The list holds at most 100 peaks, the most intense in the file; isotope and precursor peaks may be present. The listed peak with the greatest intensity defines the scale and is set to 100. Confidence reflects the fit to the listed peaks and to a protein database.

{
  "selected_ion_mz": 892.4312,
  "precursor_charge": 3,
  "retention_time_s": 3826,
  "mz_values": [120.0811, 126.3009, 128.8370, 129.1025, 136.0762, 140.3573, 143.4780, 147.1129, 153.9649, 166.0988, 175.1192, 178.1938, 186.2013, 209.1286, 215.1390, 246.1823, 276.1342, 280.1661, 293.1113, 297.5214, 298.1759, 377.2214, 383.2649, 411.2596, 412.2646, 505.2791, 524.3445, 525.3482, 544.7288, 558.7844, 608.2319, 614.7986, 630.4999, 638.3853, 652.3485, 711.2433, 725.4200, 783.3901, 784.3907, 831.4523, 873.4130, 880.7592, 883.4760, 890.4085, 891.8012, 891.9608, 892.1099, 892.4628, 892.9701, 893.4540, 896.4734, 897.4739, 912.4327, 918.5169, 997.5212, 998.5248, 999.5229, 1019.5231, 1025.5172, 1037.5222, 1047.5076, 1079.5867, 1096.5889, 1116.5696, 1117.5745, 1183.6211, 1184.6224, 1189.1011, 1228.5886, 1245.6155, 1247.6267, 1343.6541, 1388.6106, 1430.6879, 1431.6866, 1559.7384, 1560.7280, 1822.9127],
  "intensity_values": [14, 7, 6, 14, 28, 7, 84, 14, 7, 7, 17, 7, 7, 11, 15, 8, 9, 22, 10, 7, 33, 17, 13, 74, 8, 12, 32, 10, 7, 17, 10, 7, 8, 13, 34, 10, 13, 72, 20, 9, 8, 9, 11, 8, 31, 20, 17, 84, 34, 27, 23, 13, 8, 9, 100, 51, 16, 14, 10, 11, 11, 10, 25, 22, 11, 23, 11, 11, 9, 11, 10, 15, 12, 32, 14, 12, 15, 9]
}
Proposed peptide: [+26.0157]-LSALINSGGNYESC[+57.0215]SVTIMFQMVK, probability 90%
PTMs: an acetaldehyde adduct on the N-terminus and carbamidomethylation on C14; Precursor mass error: -3.3 ppm; Share of listed intensity explained: 60%; Protein's organism: Caenorhabditis elegans; Residues the ladder does not order: L1-A3, G8-Y11
Identified fragments: 997.5212: y8, 411.2596: b4, 783.3901: y6, 998.5248: y8 13C, 652.3485: y5, 298.1759: b3, 524.3445: b5, 1430.6879: y12, 136.0762: imm(Y), 1096.5889: y9, 1183.6211: y10, 896.4734: y7, 1116.5696: b11, 280.1661: b3-H2O, 784.3907: y6 13C, 377.2214: y3, 999.5229: y8 13C2, 1343.6541: y11, 215.1390: internal-TI, 120.0811: imm(F), 129.1025: y1-H2O, 147.1129: y1, 1431.6866: y12 13C, 725.4200: b7, 383.2649: a4, 638.3853: b6, 897.4739: y7 13C, 1559.7384: y13, 505.2791: y4, 1184.6224: y10 13C, 1117.5745: b11 13C, 209.1286: b2-H2O, 1245.6155: b12, 293.1113: internal-YE, 525.3482: b5 13C, 1228.5886: b12-NH3, 276.1342: internal-FQ, 412.2646: b4 13C, 246.1823: y2

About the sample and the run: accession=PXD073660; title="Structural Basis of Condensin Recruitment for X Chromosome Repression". Organism of origin: Caenorhabditis elegans. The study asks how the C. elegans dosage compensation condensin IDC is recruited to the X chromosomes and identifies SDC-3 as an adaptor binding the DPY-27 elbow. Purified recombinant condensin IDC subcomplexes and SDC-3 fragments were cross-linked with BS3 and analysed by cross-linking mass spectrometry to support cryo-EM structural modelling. Recorded for this sample: treatment: BS3 cross-linking; dose: 0.5 mM BS3; extract: in-gel trypsin digest of cross-linked bands. The enzyme used for digestion was trypsin. Data were collected on Orbitrap Ascend.